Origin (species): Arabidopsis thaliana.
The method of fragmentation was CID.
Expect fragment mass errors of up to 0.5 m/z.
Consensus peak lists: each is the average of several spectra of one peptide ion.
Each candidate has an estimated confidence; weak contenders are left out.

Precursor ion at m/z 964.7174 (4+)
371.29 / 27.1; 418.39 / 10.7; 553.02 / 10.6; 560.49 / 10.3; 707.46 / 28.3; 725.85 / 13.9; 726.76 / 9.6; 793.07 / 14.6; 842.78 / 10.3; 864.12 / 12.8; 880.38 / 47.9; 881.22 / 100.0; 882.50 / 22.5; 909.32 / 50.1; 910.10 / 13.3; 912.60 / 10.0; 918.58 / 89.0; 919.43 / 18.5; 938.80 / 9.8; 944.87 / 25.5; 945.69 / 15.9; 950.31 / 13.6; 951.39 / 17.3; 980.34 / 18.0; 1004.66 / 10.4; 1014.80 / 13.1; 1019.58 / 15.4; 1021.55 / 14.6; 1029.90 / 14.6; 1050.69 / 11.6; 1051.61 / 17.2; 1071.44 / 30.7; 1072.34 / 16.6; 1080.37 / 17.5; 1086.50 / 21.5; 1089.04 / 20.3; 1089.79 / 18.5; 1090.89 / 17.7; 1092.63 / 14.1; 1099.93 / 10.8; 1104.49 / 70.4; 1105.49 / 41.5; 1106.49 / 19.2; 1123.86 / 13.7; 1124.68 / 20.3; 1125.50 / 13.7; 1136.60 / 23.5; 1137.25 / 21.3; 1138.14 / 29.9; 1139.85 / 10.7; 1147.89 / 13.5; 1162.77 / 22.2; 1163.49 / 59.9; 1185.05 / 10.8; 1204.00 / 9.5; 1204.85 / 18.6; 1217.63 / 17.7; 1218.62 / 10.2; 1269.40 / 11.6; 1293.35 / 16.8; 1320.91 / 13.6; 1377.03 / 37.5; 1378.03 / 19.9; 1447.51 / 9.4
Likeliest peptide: [iTRAQ8plex]-LAAFPTAC[Carbamidomethyl]ALEMVHAASLIHDDLPC[Carbamidomethyl]MDDDPVR [99%]
Modified residues: an iTRAQ 8-plex tag on the N-terminus, carbamidomethylation on C8 and carbamidomethylation on C25
Bond coverage: 12 of 31
From protein: Heterodimeric geranylgeranyl pyrophosphate synthase small subunit, chloroplastic (GGR, Q39108)
Location: 107-138
Ion assignments: [(371.29, "y3"), (418.39, "b1"), (553.02, "y9(2+)"), (560.49, "b3"), (707.46, "b4"), (793.07, "y13(2+)"), (880.38, "b22(3+)"), (909.32, "b14(2+)"), (918.58, "b23(3+)"), (980.34, "b16(2+)"), (1050.69, "y28(3+)"), (1071.44, "b18-H2O(2+)"), (1086.50, "y9-H2O"), (1089.04, "y19(2+)"), (1104.49, "y9"), (1105.49, "y9 isotope"), (1136.60, "b8 or b19(2+)"), (1162.77, "b29(3+)"), (1204.00, "y21(2+)"), (1217.63, "y10"), (1218.62, "y10 isotope"), (1377.03, "b23(2+)"), (1447.51, "y12")]